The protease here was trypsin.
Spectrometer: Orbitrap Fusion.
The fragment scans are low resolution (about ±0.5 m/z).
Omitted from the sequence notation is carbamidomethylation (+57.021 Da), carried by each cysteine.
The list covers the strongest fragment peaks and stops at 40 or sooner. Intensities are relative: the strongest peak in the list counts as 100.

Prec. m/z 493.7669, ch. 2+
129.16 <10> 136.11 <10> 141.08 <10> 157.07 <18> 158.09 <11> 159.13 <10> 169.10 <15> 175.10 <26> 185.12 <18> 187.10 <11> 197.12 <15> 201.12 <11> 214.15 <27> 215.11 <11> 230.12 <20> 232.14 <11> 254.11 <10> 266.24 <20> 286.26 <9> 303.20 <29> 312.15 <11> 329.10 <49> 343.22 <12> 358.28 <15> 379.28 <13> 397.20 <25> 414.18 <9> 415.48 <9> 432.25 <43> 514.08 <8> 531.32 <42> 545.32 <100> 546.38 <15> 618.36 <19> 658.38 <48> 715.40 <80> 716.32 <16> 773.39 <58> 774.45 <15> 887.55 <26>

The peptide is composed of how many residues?
It contains 9 residues.

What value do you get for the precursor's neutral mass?
Neutral mass = 2 × (m/z − 1.00728) = 985.519 Da.

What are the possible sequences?
VNDIIEAGR
Certainty: confident
Lower-ranked matches: nothing close

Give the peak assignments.
y1-H2O 157.07
y1 175.10
b2-NH3 197.12
b2 214.15
y2 232.14
y3-NH3 286.26
y3 303.20
b3-NH3 312.15
b3 329.10
y4-H2O 414.18
y4 432.25
y5 545.32
y5+i 546.38
y6 658.38
y7 773.39
y7+i 774.45
y8 887.55

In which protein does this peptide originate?
Hydrolase of the alpha/beta superfamily protein (MSMEG_6597, A0R6M1), residues 83 to 91.

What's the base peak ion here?
m/z: 545.32 | Ion: y5 | Description: the last 5 residues (IEAGR), charge 1+

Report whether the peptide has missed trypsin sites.
Count: 0.